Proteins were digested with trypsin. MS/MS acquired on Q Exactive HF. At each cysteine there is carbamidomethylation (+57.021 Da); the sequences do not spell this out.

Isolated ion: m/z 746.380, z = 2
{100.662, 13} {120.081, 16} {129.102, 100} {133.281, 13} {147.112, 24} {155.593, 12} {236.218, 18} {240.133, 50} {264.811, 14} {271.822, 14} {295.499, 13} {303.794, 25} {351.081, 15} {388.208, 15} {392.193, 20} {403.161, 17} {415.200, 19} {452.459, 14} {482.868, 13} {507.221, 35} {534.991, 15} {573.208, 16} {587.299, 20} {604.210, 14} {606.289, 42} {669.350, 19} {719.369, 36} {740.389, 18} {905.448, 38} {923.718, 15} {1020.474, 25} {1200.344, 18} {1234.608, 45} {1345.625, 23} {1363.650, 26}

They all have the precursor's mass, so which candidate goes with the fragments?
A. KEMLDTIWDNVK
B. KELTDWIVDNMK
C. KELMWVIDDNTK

B fits best. Matches (b and y ions) = 4 for A, 11 for B and 4 for C.

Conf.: 99%
Assigned peaks: 129.102 y1-H2O, 240.133 b2-H2O, 1234.608 y10, 606.289 y5, 905.448 y7, 719.369 y6, 507.221 y4, 1363.650 y11, 1020.474 y8, 147.112 y1, 1345.625 b11, 392.193 y3, 587.299 b5, 403.161 int. TDW